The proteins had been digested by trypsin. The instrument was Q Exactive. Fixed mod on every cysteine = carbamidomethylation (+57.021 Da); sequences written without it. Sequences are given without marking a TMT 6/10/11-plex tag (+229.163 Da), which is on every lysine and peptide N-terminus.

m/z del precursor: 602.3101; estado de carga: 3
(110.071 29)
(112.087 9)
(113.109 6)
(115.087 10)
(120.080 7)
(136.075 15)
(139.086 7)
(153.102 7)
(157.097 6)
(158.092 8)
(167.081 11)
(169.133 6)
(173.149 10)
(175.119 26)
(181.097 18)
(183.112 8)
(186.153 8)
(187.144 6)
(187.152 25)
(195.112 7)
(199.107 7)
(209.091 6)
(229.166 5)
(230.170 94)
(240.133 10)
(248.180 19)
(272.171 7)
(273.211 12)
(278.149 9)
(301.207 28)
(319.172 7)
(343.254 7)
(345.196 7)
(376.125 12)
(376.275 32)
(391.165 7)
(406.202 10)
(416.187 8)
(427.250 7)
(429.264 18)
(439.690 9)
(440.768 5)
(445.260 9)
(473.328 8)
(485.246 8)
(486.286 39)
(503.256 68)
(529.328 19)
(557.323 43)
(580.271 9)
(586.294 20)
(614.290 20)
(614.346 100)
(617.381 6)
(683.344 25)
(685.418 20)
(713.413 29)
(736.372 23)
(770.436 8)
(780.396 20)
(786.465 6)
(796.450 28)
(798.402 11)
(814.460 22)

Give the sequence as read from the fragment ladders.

The precursor sits at m/z 602.3101 with charge 3+, so the neutral mass is 1803.908 Da.

y series read C-terminus first; origin at water plus a proton (19.018):
y1 175.119: +156.101 = R
y3 319.172: +144.053 = tentatively G + S, order unknown
y4 406.202: +87.030 = S
y5 503.256: +97.054 = P
Delta mass, final y ion to intact peptide (MH+): 1301.66 = a stretch that the mass alone does not identify

We read the b series from the N-terminus, starting from a proton (1.007):
b1 301.207: +300.200 = A with the terminal +229.16
b2 429.264: +128.057 = Q
b3 486.286: +57.022 = G
b4 557.323: +71.037 = A
b5 614.346: +57.023 = G
b6 713.413: +99.067 = V
b7 814.460: +101.047 = T

From b 814.460, y 503.256 and the neutral mass: 488.21 = a stretch that the mass alone does not identify

These steps get as far as AQGAGVT[gap 488.21]PS[gap 144.053]R, leaving the gaps open.

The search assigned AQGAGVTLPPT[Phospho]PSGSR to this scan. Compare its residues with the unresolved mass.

The gap of 488.21 is LPPT[Phospho], calculated 488.204.
The gap of 144.053 is GS, calculated 144.053.
Total: 1803.908 Da calculated, 1803.908 Da from the precursor.

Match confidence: 0.99
Ions assigned: 112.087 imm(R-NH3), 157.097 int(GV), 158.092 y1-NH3, 175.119 y1, 195.112 int(PP), 230.170 whole tag, 273.211 a1, 301.207 b1, 319.172 y3, 376.125 int(PPT[Phospho]), 391.165 y7++, 406.202 y4, 429.264 b2, 439.690 y8++, 485.246 y5-H2O, 486.286 b3, 503.256 y5, 529.328 a4, 557.323 b4, 586.294 y6-H3PO4, 614.346 b5, 683.344 y7-H3PO4, 685.418 a6, 713.413 b6, 780.396 y8-H3PO4, 786.465 a7, 796.450 b7-H2O, 814.460 b7